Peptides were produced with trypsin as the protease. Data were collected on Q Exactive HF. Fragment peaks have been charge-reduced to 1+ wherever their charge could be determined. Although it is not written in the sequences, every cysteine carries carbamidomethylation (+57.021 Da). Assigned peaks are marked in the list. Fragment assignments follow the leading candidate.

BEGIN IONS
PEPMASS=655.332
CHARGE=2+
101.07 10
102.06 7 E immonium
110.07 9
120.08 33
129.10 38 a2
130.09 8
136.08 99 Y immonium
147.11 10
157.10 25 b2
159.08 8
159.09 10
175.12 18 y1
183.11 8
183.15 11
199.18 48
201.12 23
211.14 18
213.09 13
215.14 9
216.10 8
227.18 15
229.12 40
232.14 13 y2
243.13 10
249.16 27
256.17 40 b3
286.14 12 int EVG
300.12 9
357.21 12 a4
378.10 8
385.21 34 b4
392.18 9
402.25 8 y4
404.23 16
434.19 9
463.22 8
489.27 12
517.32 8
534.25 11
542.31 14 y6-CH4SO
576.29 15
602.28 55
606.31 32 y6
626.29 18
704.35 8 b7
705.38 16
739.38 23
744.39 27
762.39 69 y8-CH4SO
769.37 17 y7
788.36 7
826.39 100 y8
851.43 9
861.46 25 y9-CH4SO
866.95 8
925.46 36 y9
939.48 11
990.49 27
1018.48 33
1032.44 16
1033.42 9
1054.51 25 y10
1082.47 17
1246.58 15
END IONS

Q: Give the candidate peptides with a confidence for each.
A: GVVEVGYGM[Oxidation]GLGR
P(correct): 99%

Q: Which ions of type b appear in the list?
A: b2, b3, b4 and b7.

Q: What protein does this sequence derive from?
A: aldehyde dehydrogenase (NAD(+)) (SMACR_05211, A0A8S8ZTR1), residues 582 to 594.

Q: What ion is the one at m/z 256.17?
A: The m/z 256.17 peak is b3, meaning the first 3 residues (GVV), charge 1+.

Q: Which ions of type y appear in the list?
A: y1, y2, y4, y6, y7, y8, y9 and y10.